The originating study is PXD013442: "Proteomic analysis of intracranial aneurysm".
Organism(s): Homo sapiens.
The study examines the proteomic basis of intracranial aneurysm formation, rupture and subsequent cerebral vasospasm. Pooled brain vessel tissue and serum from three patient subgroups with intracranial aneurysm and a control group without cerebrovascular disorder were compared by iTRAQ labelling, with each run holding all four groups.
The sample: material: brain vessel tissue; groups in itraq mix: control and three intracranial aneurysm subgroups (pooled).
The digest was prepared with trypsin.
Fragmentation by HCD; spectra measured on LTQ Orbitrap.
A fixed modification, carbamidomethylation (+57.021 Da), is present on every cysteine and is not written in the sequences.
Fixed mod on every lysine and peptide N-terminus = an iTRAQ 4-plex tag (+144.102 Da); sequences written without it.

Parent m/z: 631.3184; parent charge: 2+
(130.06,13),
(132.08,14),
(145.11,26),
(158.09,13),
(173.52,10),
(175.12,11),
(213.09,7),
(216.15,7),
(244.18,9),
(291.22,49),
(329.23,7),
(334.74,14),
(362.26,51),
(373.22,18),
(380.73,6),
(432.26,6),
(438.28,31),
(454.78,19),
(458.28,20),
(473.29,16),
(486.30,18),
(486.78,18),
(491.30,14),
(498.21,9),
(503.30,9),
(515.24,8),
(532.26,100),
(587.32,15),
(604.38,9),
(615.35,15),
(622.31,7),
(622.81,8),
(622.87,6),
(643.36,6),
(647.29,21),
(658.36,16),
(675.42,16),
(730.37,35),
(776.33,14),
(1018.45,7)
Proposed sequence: VELEDWNGR
Posterior probability: 99%
Could also be: none
Mods: only the fixed ones; Molecular formula: C52[13C]3H84N15[15N]O18; Theoretical neutral mass: 1260.6220 Da; Error: +0.2 ppm; Share of listed intensity explained: 44%; Neutral mass: 1260.622 Da; Order not fixed by the main ion series: W6-G8
Labelled peaks: tag ion = 145.11, y(1)-NH3+ = 158.09, y(1)+ = 175.12, b(1)+ = 244.18, b(2)+ = 373.22, b(3)+ = 486.30, y(4)-NH3+ = 515.24, y(4)+ = 532.26, b(4)+ = 615.35, precursor-H2O++ = 622.31, precursor-NH3++ = 622.81, y(5)+ = 647.29, b(5)+ = 730.37, y(6)+ = 776.33, y(8)+ = 1018.45